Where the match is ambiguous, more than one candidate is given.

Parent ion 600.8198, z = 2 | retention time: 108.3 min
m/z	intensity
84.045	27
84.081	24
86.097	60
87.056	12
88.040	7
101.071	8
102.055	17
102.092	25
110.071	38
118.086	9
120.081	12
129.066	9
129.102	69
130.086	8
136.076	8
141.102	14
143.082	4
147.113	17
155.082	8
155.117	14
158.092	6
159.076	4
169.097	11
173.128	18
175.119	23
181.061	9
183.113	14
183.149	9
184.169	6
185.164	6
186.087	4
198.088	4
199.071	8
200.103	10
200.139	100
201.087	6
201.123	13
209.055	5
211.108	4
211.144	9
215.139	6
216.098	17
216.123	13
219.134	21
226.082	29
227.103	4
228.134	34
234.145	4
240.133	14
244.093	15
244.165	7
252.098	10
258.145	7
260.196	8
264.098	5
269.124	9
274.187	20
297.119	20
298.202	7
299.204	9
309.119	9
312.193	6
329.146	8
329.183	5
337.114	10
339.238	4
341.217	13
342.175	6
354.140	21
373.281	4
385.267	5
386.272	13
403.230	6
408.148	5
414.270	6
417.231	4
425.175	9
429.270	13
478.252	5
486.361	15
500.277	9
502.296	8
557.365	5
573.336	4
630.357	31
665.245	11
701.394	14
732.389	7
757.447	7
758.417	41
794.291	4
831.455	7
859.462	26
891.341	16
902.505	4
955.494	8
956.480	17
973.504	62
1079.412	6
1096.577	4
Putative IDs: {"NINTGAGAVEVR": 0.99}
Error: -0.7 ppm
Cleavages seen: 10 of 11
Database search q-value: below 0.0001
Protein: N-terminal EF-hand calcium-binding protein 2 (necab2, A3KQL1)
Location: 274-285
Residues the ladder does not order: N1-I2
Fragment assignments: imm E-H2O (84.045), imm L/I (86.097), a1+ (87.056), imm E (102.055), y1-NH3+ (158.092), y1+ (175.119), int GAG (186.087), int AGA (200.103), a2+ (200.139), b2-NH3+ (211.108), b2+ (228.134), y2+ (274.187), int INT (329.183), b3+ (342.175), y3+ (403.230), y10-H2O++ (478.252), y4+ (502.296), y5+ (573.336), y6+ (630.357), y7+ (701.394), y8+ (758.417), y9+ (859.462), y10-H2O+ (955.494), y10-NH3+ (956.480), y10+ (973.504)

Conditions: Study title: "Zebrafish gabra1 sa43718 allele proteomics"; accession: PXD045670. The sample was sourced from Danio rerio. Conditions of this sample: material: whole brain homogenate. The peptides come from proteins digested with trypsin. Analysis was carried out on Q Exactive.